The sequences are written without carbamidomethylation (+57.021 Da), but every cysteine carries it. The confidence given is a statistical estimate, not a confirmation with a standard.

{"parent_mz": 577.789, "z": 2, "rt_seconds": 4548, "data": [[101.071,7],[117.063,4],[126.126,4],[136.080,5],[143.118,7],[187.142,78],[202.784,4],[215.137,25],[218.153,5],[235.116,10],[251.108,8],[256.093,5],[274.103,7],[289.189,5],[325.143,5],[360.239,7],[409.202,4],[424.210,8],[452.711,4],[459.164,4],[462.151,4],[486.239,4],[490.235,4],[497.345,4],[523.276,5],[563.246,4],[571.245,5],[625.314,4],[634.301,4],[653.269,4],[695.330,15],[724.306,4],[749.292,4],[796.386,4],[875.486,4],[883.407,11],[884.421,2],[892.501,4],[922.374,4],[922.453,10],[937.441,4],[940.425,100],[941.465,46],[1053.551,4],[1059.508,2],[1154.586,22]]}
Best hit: TLGSTGDYAAAK, probability 99%
Mods: none | Molecular formula: C49H79N13O19 | Intensity explained: 54% | Backbone bonds with an ion: 6 of 11 | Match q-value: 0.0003
Labelled peaks:
y2 +AK: 218.15
y3 +A: 289.19
y7: 695.33
y8 +T: 796.39
y9 +S: 883.41
y10 +G: 940.43
b2 +TL: 215.14
b10: 937.44
a2: 187.14
internal TGD-H2O: 256.09
internal TGD: 274.10

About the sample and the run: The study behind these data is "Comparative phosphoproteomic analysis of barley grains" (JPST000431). Sample details: organism: Hordeum vulgare; material: seed embryo; extract: phosphopeptide enrichment (HAMMOC). Protease used: trypsin. Run on TripleTOF 5600.